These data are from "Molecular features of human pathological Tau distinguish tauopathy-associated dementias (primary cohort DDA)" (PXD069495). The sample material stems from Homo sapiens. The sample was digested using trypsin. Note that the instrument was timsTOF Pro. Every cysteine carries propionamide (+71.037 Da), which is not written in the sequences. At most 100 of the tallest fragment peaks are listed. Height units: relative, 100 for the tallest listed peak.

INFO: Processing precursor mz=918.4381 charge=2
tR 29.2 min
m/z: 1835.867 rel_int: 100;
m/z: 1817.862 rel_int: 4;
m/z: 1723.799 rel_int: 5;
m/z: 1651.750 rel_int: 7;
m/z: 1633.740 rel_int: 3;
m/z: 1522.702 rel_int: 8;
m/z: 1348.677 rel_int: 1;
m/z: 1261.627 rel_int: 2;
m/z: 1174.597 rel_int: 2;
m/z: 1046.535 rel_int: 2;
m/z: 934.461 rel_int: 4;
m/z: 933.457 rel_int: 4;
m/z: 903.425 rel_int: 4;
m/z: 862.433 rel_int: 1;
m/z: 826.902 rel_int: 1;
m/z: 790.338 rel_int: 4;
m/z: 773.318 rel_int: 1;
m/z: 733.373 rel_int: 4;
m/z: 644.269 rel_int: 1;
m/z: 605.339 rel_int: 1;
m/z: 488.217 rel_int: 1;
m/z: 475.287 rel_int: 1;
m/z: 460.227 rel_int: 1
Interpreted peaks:
475.287 y4+
733.373 y6+ +EE
933.457 y8+ +AE
1046.535 y9+ +L
1174.597 y10+ +Q
1261.627 y11+ +S
1522.702 y13+ +CS
1651.750 y14+ +E
488.217 b4+
790.338 b7+ +SSQ
903.425 b8+ +L
1633.740 y14-H2O+
644.269 b6-H2O+
773.318 b7-NH3+
1835.867 precursor+
934.461 y8+ isotope
Rank 1: IAECSSQLAEEEEKAK
Confidence: firm
Could also be: none
Modifications: only the fixed ones
Precursor error: -0.1 ppm
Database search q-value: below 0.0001
Residues the ladder does not order: I1-A2, A9-E10, E13-K16